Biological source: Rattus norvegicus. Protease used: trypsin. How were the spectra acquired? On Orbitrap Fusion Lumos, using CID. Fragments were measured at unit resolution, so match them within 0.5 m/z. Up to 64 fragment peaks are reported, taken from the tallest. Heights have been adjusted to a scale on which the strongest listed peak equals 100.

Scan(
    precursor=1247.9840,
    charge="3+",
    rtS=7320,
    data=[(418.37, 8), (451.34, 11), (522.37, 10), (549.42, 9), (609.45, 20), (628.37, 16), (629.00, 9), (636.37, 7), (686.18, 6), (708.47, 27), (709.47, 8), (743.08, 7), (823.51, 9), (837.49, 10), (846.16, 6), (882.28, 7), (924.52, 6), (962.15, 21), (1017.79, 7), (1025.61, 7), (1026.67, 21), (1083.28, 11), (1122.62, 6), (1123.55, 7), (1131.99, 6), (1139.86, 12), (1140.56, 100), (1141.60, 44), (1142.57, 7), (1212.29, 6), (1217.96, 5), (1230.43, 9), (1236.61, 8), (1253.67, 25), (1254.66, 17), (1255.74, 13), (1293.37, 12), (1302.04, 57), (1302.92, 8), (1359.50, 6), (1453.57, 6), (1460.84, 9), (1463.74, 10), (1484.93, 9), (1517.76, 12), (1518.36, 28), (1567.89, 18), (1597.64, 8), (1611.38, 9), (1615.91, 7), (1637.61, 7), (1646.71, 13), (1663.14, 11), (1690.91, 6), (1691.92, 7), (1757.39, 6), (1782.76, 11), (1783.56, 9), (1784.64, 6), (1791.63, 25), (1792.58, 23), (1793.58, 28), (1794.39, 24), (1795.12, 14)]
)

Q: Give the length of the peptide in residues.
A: Peptide length = 25 residues.

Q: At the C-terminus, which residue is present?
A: K, that is, lysine.

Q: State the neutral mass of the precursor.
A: 3740.930 Da = 3 × (m/z − 1.00728).

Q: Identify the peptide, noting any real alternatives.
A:
#1 (+304.21)-LMSSNSTDLPLNIEC(+57.02)FMNDK(+304.21)DVSAK(+304.21), probability 99%

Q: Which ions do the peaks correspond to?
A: {"y1": 451.34, "y2": 522.37, "y3": 609.45, "y4": 708.47, "y5": 823.51, "y6^2+": 628.37, "y7^2+": 686.18, "y8": 1484.93, "y8^2+": 743.08, "y9": 1615.91, "y10^2+": 882.28, "y11^2+": 962.15, "y12^2+": 1026.67, "y13^2+": 1083.28, "y17^2+": 1302.04, "y18^2+": 1359.50, "y20^2+": 1453.57, "y23^2+": 1597.64, "y24^2+": 1663.14, "b1": 418.37, "b2": 549.42, "b3": 636.37, "b5": 837.49, "b6": 924.52, "b7": 1025.61, "b8": 1140.56, "b9": 1253.67, "b11": 1463.74, "b13": 1690.91, "b13^2+": 846.16, "b21^2+": 1517.76, "b24^2+": 1646.71, "b8-H2O": 1122.62, "b8-NH3": 1123.55, "b9-NH3": 1236.61, "y4 isotope": 709.47, "b8 isotope": 1141.60, "b9 isotope": 1254.66, "b13 isotope": 1691.92}

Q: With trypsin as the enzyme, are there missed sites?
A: Count: 1. Location: after K20.

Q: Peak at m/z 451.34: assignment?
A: Peak m/z 451.34 -> y1: the last residue (K), charge 1+.

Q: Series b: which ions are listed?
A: b1, b2, b3, b5, b6, b7, b8, b9, b11, b13, b21 and b24.